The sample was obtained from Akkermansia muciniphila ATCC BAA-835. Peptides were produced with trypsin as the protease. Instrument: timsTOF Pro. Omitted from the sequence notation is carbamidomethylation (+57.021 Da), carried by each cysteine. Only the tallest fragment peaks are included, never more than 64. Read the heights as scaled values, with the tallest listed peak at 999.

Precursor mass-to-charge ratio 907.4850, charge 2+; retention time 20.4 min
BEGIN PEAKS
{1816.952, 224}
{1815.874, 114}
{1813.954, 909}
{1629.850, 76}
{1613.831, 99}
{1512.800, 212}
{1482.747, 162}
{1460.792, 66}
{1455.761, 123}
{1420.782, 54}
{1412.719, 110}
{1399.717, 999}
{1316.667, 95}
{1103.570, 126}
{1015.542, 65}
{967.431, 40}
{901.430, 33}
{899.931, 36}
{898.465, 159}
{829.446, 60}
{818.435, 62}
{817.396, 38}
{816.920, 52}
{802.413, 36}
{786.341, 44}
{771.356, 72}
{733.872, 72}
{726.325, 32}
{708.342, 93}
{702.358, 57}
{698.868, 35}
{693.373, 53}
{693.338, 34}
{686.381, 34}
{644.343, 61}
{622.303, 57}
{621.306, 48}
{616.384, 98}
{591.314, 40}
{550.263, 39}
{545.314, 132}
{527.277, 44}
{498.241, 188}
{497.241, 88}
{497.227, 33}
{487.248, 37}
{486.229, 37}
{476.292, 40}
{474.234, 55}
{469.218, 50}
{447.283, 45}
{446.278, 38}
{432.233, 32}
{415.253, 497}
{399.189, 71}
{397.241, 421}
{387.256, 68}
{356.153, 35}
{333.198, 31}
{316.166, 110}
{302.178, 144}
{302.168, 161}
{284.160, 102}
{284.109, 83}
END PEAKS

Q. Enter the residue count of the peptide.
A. It has 17 residues.

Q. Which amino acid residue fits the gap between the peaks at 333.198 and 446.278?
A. Spacing 113.080 -> leucine or isoleucine (L/I), residue mass 113.084.

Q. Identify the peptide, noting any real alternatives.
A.
- TVTIPAQGEVSDAVLWK | very high, 99%

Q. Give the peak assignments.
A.
| m/z | ion |
|---|---|
| 1399.717 | y13 |
| 1813.954 | precursor |
| 415.253 | b4 |
| 397.241 | b4-18 |
| 1512.800 | y14 |
| 302.168 | b3 |
| 1103.570 | y10 |
| 316.166 | y2-17 |
| 284.160 | b3-18 |
| 1613.831 | y15 |
| 616.384 | y5 |
| 387.256 | a4 |
| 818.435 | y7 |
| 446.278 | y3 |
| 333.198 | y2 |

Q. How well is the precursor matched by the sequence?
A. theoretical_mz=907.4884; error=-3.7 ppm.

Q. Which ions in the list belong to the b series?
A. b3 and b4.

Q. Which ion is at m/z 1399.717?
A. m/z 1399.717: y13, the last 13 residues (PAQGEVSDAVLWK), charge 1+.